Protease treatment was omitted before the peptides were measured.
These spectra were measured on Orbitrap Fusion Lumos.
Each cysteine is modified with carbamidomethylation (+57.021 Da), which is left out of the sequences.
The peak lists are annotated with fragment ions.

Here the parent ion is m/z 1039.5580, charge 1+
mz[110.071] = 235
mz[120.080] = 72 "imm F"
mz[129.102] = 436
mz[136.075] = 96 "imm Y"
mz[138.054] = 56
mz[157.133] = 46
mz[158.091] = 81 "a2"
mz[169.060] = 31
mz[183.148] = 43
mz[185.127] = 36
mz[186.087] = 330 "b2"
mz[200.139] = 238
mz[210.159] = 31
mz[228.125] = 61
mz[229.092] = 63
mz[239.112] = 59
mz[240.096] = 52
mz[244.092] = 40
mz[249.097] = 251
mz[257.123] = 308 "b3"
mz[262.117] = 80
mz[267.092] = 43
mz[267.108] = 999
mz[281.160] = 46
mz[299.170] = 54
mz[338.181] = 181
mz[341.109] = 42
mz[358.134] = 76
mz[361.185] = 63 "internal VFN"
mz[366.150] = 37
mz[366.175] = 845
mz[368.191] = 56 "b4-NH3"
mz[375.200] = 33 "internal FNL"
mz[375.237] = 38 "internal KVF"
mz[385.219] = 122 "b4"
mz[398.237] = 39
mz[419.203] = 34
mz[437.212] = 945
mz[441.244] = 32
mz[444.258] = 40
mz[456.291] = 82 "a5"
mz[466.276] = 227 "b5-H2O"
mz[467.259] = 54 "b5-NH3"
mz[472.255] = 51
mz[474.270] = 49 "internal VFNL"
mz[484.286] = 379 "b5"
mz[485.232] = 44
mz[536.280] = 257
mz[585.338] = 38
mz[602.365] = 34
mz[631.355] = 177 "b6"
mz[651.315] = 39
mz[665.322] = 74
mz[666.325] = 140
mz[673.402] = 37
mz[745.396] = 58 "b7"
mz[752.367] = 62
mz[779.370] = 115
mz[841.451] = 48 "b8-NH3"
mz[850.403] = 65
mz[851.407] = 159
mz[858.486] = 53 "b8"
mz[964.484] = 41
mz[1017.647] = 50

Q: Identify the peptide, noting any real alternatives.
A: NAAKVFNLY
Confidence: 0.99

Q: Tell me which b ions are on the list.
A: b2, b3, b4, b5, b6, b7 and b8.